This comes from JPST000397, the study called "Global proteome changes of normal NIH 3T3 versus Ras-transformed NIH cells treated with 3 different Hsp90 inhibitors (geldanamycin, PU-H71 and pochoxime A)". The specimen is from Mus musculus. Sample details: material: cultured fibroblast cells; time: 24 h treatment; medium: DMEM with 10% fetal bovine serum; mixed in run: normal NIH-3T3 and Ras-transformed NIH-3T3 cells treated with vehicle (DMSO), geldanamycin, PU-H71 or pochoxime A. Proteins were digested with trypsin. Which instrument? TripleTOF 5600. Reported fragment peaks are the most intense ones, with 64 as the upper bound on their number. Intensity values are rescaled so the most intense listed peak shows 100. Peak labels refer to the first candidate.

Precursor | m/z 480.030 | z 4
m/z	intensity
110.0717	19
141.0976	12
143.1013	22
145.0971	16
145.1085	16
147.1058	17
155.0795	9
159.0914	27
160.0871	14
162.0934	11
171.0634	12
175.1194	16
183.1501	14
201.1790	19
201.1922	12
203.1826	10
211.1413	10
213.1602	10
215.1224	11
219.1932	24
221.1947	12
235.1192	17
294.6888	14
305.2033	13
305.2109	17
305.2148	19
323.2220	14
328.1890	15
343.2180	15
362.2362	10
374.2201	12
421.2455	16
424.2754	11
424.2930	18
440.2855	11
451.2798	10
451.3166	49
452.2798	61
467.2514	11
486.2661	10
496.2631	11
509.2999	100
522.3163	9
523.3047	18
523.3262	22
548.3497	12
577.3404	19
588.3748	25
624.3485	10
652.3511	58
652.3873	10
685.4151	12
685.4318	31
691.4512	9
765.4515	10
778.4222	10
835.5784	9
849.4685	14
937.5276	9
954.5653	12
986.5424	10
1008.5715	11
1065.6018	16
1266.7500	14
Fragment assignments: 110.0717 is immonium H, 159.0914 is immonium W, 294.6888 is y2²⁺, 305.2109 is cleaved tag, 343.2180 is y3²⁺, 451.3166 is y1, 452.2798 is b1, 509.2999 is b2, 588.3748 is y2, 685.4318 is y3, 986.5424 is y5
Best hit: (+304.21)-FGPLIVDWPHK(+304.21), 99%
Chemical formula: C79[13C]14H141N21[15N]2O20
Matched intensity: 33%
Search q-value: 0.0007
Observed mass: 1916.091 Da